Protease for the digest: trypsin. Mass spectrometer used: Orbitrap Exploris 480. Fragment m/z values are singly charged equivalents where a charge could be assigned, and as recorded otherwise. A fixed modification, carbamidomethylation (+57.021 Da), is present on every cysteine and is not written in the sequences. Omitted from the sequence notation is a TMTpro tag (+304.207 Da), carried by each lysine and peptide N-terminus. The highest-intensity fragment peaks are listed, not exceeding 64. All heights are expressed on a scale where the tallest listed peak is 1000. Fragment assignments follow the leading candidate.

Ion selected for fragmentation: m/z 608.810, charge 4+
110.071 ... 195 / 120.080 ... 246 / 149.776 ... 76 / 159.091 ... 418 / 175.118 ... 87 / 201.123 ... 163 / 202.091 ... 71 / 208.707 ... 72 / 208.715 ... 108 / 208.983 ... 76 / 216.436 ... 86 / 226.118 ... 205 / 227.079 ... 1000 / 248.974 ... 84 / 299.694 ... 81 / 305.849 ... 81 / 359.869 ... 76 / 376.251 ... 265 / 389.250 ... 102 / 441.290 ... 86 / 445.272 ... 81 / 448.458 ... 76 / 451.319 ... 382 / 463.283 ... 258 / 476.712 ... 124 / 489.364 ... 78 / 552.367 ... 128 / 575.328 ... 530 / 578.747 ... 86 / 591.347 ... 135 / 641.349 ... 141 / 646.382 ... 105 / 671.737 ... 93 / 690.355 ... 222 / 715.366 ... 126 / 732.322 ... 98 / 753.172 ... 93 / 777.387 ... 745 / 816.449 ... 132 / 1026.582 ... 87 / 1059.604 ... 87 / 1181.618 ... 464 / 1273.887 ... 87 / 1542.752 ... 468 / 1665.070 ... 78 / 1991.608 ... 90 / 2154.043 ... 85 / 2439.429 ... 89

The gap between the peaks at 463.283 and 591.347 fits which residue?
Difference 128.064, in line with glutamine (Q) (residue mass 128.059).

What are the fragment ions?
175.12 [y_1+ +R]; 389.25 [y_3+ +IT]; 575.33 [y_4+ +W]; 690.36 [y_5+ +D]; 777.39 [y_6+ +S]; 376.25 [b_1+ +A]; 463.28 [b_2+ +S]; 591.35 [b_3+ +Q]; 816.45 [b_5+ +PQ]; 1181.62 [b_8+ +LHD]; 1542.75 [b_11+ +VM(+15.99)D]; 445.27 [b_2-H2O+]; 201.12 [internal IS]; 226.12 [internal QP]; 110.07 [immonium H]; 159.09 [immonium W]

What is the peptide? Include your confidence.
1. ASQPQLHDVM(+15.99)DISDWITR - 99%

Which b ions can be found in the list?
b1, b2, b3, b5, b8 and b11.

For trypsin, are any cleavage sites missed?
No, none.

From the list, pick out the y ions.
y1, y3, y4, y5 and y6.